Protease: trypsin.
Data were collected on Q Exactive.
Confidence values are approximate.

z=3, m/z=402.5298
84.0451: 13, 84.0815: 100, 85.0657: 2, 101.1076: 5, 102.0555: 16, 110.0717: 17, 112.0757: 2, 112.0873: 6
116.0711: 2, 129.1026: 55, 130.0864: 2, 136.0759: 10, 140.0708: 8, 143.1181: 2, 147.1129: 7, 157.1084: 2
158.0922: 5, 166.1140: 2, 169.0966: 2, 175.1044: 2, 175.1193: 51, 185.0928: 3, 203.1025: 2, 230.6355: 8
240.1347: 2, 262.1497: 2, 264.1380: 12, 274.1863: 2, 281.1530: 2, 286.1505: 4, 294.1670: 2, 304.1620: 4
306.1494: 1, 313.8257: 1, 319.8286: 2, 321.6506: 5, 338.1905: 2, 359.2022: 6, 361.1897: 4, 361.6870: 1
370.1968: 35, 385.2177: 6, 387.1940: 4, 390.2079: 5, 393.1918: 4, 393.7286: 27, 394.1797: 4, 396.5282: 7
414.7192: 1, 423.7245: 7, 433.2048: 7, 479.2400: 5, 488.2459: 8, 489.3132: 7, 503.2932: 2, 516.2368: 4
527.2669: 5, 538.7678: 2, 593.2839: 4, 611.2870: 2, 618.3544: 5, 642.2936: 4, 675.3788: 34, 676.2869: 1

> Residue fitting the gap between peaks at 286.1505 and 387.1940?
Subtraction gives 101.0435, which matches the residue mass of threonine (T) (101.0477).

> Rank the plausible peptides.
* RETEEKEER (prob. 95%)

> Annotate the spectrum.
| m/z | ion |
|---|---|
| 84.0815 | imm. K-NH3 |
| 175.1193 | y1+ |
| 102.0555 | imm. E |
| 84.0451 | imm. E-H2O |
| 488.2459 | a4+ |
| 433.2048 | y3+ |
| 396.5282 | parent-H2O+++ |
| 112.0873 | imm. R-NH3 |
| 359.2022 | a3+ |
| 158.0922 | y1-NH3+ |
| 101.1076 | imm. K |
| 304.1620 | y2+ |
| 387.1940 | b3+ |
| 286.1505 | b2+ |
| 516.2368 | b4+ |
| 157.1084 | y1-H2O+ |
| 281.1530 | y4++ |

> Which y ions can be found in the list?
y1, y2, y3 and y4.

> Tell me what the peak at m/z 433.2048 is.
Identity of m/z 433.2048: y3+ - the last 3 residues (EER), charge 1+.

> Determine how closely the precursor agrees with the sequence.
The expected m/z is 402.5301, making the error -0.7 ppm.